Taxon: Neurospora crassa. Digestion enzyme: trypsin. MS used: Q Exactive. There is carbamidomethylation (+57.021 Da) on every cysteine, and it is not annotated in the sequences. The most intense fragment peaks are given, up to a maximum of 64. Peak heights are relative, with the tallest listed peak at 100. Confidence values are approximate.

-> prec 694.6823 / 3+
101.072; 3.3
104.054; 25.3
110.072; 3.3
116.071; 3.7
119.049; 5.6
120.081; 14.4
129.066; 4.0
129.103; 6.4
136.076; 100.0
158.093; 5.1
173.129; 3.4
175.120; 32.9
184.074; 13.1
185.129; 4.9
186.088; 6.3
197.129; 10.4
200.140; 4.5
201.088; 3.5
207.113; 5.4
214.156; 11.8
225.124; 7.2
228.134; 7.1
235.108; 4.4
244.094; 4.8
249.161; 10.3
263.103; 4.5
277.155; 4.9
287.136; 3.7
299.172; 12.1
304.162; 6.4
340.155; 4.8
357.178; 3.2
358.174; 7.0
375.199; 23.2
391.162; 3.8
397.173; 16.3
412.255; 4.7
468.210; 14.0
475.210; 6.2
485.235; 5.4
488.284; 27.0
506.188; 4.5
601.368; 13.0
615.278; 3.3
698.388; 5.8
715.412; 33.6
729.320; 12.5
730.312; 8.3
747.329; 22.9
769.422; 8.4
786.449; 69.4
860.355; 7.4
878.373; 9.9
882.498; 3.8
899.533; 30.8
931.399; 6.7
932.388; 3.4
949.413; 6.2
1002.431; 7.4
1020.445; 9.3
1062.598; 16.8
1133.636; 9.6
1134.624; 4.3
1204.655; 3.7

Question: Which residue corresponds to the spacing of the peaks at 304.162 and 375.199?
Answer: The gap is 71.037, which matches alanine (A), residue mass 71.037.

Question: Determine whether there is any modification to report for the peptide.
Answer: No, nothing to report.

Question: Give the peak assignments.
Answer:
y1	175.120
y2	304.162
y3	375.199
y4	488.284
y5	601.368
y6	715.412
y7	786.449
y8	899.533
y9	1062.598
y10	1133.636
b3	357.178
b5	485.235
b7	747.329
b8	878.373
b9	949.413
b10	1020.445
y1-NH3	158.093
y2-NH3	287.136
y3-NH3	358.174
y6-NH3	698.388
y7-NH3	769.422
y8-NH3	882.498
b2-NH3	225.124
b3-NH3	340.155
b4-NH3	397.173
b5-NH3	468.210
b6-NH3	615.278
b7-H2O	729.320
b7-NH3	730.312
b8-H2O	860.355
b9-H2O	931.399
b9-NH3	932.388
b10-H2O	1002.431
a1	101.072
a2	214.156
int GA	129.066
int LA	185.129
int AN	186.088
int NL-CO	200.140
int AE	201.088
int AY-CO	207.113
int NL	228.134
int AY	235.108
int DGA	244.094
int YL-CO	249.161
int FD	263.103
int YL	277.155
int LAN	299.172
int DGAF	391.162
int LANL	412.255
Imm-M	104.054
Imm-F	120.081
Imm-Y	136.076

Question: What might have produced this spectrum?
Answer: QIDGAFDMAAYLANLIAER, 99%

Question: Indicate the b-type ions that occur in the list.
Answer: b3, b5, b7, b8, b9 and b10.

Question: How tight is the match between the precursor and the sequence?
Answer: Error -0.1 ppm vs. calculated m/z 694.6823.